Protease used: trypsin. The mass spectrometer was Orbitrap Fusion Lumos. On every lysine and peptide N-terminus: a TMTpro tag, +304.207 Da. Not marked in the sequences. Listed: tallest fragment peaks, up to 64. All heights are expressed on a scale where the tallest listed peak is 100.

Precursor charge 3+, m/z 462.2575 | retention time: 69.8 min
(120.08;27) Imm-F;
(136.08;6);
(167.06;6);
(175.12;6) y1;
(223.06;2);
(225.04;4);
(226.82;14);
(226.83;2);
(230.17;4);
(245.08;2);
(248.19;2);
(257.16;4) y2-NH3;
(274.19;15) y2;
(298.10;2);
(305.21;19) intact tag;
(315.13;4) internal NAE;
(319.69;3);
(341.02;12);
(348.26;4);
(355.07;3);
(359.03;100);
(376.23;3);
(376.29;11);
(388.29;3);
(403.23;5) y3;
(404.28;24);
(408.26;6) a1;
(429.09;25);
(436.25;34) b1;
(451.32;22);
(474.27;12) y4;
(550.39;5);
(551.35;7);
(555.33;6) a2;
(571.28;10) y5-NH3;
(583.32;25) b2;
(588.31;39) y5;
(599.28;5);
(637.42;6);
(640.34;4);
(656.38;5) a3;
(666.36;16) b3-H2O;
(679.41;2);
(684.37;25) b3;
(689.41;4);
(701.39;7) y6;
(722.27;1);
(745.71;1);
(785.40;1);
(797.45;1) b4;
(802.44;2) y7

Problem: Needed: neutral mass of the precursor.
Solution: Using (m/z − 1.00728) × 3, the mass is 1383.751 Da.

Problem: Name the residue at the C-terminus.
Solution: The residue is arginine (R).

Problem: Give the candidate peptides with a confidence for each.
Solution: MFTINAEVR [confident, 99%]

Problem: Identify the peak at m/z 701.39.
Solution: The ion at m/z 701.39 is y6, corresponding to the last 6 residues (INAEVR), charge 1+.

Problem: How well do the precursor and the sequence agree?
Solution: Since the calculated m/z is 462.2574, the error works out to +0.1 ppm.

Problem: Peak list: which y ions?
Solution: y1, y2, y3, y4, y5, y6 and y7.